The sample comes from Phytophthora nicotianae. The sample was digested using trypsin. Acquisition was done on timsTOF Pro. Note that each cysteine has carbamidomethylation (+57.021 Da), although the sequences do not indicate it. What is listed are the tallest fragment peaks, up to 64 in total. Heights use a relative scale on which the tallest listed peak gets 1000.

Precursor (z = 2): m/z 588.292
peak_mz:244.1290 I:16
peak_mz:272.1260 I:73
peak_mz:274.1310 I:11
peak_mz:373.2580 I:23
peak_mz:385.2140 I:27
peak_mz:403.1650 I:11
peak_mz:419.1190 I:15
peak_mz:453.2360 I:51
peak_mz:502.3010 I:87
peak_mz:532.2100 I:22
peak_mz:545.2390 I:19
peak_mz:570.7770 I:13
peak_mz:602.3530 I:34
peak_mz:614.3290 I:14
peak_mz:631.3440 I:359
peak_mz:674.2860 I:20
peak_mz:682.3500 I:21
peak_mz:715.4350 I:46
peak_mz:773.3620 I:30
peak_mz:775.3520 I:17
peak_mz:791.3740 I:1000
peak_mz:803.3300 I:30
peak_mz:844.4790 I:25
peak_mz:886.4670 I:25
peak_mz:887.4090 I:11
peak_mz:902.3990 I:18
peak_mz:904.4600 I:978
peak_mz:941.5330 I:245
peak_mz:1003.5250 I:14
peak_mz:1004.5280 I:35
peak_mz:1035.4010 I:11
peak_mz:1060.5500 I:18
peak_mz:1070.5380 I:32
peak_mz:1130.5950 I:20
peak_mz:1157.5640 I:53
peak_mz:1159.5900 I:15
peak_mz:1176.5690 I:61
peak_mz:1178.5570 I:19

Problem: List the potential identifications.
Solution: DGVLCEEVVR (99%)

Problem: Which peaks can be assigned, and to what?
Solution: y3 +VVR (373.2580) | y4 +E (502.3010) | y5 +E (631.3440) | y6 +C (791.3740) | y7 +L (904.4600) | y8 +V (1003.5250) | y9 +G (1060.5500) | b3 +DGV (272.1260) | b4 +L (385.2140) | b5 +C (545.2390) | b6 +E (674.2860) | b7 +E (803.3300) | b8 +V (902.3990) | y6-H2O (773.3620) | a3 (244.1290) | internal-LCE (403.1650) | internal-LCEE (532.2100)
Probably mixed in: YAPEIAAEAIK (2+, m/z 588.32): y6 (602.3530) | y7 (715.4350) | y8 (844.4790) | y9 (941.5330)